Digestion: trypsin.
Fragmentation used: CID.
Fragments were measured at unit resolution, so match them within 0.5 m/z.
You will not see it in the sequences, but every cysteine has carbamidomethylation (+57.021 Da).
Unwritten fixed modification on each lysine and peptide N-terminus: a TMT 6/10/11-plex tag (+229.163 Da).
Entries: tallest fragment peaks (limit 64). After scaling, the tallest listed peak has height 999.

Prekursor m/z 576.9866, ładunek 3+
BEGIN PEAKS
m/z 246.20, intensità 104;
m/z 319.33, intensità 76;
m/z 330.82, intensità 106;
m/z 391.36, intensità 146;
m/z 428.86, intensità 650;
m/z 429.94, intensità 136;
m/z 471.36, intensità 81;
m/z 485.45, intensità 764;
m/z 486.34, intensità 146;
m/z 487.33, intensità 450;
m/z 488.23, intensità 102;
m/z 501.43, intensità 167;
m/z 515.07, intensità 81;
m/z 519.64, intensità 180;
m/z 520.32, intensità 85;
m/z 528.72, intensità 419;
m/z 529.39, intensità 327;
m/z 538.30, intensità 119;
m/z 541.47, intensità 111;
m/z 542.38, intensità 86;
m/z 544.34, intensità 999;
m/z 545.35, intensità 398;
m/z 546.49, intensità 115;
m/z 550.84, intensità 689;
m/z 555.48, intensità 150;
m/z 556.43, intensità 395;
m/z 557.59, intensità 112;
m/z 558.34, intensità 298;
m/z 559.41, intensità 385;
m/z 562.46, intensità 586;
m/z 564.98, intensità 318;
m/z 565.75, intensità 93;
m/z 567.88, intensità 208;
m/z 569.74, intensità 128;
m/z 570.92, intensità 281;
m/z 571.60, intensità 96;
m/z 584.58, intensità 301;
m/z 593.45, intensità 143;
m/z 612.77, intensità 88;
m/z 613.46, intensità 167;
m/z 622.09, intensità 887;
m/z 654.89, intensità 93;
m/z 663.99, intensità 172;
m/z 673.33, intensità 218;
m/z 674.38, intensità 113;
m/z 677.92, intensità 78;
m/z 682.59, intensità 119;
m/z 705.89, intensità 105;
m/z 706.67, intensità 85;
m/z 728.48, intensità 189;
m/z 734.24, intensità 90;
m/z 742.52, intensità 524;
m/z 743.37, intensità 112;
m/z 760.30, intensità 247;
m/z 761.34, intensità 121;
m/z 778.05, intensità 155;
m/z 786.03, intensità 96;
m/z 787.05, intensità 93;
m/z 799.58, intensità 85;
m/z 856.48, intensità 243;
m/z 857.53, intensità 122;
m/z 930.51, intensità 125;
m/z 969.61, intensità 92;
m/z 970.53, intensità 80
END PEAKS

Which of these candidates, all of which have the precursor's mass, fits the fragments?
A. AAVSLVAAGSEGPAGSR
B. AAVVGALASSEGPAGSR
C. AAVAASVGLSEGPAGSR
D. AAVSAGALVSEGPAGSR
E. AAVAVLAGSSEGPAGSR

The answer is C.

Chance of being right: 99%
Marked peaks: 319.33: y3; 487.33: y5; 544.34: y6; 673.33: y7; 760.30: y8; 930.51: y10; 471.36: b3; 613.46: b5; 799.58: b7; 428.86: b8^2+; 969.61: b9; 485.45: b9^2+; 528.72: b10^2+; 593.45: b11^2+; 622.09: b12^2+; 778.05: b16^2+; 584.58: b11-18^2+; 705.89: b14^2+ or y16-18^2+; 856.48: b8 or y9-17; 488.23: y5 iso1; 545.35: y6 iso1; 674.38: y7 iso1; 761.34: y8 iso1